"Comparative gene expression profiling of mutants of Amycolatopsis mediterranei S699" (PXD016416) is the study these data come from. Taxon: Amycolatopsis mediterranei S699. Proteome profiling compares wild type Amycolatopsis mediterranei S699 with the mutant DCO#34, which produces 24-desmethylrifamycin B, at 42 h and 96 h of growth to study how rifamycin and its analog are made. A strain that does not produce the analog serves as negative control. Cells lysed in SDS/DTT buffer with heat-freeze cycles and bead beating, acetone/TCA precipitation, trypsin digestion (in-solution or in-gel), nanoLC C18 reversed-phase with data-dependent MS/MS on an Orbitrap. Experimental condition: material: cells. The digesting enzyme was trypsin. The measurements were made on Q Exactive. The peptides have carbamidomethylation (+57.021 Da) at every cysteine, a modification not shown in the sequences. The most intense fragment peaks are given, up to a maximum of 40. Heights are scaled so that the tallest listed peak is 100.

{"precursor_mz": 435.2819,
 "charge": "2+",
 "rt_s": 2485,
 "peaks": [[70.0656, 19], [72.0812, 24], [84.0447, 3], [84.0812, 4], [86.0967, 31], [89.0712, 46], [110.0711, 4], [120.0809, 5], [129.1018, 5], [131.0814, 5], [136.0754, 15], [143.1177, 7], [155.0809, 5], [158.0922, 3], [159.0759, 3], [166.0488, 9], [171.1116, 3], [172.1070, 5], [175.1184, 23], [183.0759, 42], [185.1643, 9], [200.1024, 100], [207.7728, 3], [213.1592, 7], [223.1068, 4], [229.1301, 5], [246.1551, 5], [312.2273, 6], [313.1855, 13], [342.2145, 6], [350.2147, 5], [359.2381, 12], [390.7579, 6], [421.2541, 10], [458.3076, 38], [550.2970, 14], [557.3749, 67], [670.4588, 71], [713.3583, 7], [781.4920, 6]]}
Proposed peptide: AQIVVIAR
Conf.: highly likely
Mods: none
Molecular formula: C39H72N12O10
Calculated monoisotopic mass: 868.5494 Da
Precursor mass error: -0.2 ppm
Assigned peaks: 200.1024 b2+, 670.4588 y6+, 557.3749 y5+, 183.0759 b2-NH3+, 458.3076 y4+, 86.0967 immonium L/I, 72.0812 immonium V, 175.1184 y1+, 313.1855 b3+, 359.2381 y3+, 185.1643 IV-CO internal, 213.1592 IV internal, 312.2273 IVV internal, 342.2145 y3-NH3+, 781.4920 y7-NH3+, 172.1070 a2+, 246.1551 y2+, 229.1301 y2-NH3+, 84.0447 immonium Q-NH3, 158.0922 y1-NH3+